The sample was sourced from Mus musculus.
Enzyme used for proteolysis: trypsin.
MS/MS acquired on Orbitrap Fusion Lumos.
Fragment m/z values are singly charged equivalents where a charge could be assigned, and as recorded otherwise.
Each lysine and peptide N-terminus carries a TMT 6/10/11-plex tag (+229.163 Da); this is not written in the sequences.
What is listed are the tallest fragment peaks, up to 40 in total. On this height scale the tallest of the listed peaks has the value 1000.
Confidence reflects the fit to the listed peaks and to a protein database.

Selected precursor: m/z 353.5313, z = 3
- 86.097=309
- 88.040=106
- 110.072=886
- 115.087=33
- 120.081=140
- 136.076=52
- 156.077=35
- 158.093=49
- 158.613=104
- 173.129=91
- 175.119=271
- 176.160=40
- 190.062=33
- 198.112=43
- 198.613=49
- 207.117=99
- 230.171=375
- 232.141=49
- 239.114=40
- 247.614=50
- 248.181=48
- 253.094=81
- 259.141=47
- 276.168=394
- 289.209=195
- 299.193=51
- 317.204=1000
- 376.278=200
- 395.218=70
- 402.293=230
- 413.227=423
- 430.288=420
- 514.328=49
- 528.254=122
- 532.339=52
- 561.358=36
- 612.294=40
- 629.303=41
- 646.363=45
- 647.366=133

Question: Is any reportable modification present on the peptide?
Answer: Modifications to report: none.

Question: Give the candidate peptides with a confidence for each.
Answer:
#1 SLTDHTR (confident)

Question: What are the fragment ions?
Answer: 86.097 immonium L/I | 88.040 immonium D | 110.072 immonium H | 158.093 y1-NH3 | 175.119 y1 | 198.112 y3-H2O^2 | 207.117 y3^2 | 230.171 tag ion | 239.114 int. HT | 253.094 int. DH | 259.141 y2-NH3 | 276.168 y2 | 289.209 a1 | 317.204 b1 | 395.218 y3-H2O | 402.293 a2 | 413.227 y3 | 430.288 b2 | 528.254 y4 | 629.303 y5 | 646.363 b4

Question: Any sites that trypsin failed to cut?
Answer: None.

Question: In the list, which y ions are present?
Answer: y1, y2, y3, y4 and y5.